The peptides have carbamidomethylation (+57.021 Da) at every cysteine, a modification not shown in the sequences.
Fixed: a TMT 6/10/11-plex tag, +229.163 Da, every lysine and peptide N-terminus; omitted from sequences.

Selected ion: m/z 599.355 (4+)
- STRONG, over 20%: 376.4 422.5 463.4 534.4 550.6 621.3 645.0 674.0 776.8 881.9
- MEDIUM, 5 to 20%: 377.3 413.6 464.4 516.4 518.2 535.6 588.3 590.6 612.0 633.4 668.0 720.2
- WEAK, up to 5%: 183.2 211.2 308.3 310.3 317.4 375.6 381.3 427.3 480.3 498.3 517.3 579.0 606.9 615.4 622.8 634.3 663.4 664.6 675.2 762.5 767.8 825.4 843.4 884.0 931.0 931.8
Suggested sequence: FFHEHGLDLLLPLVASK
Confidence in the match: 0.99
Modifications: only the fixed ones; Calculated monoisotopic mass: 2393.3877 Da; Matched intensity: 86%; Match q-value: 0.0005; Source protein: V-type proton ATPase subunit H (PAPYR_4911, A0ABQ8UIR4); Residues: 196-212; Taxon: Paratrimastix pyriformis; Measured neutral mass: 2393.391 Da
Peaks accounted for: {"376.4": "y1", "463.4": "y2", "534.4": "y3", "317.4": "y4^2", "422.5": "y6^2", "377.3": "b1", "663.4": "b9^2", "720.2": "b10^2", "776.8": "b11^2", "550.6": "b12^3", "881.9": "b13^2", "588.3": "b13^3", "621.3": "b14^3", "645.0": "b15^3", "674.0": "b16^3", "516.4": "y3-H2O", "413.6": "y6-H2O^2", "517.3": "y3-H2O+i"}

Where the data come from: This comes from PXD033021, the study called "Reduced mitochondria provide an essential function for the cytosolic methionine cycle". The sample is from Paratrimastix pyriformis. Digestion protease: trypsin. These are CID spectra acquired on Orbitrap Fusion. Fragment m/z values are accurate only to about 0.5.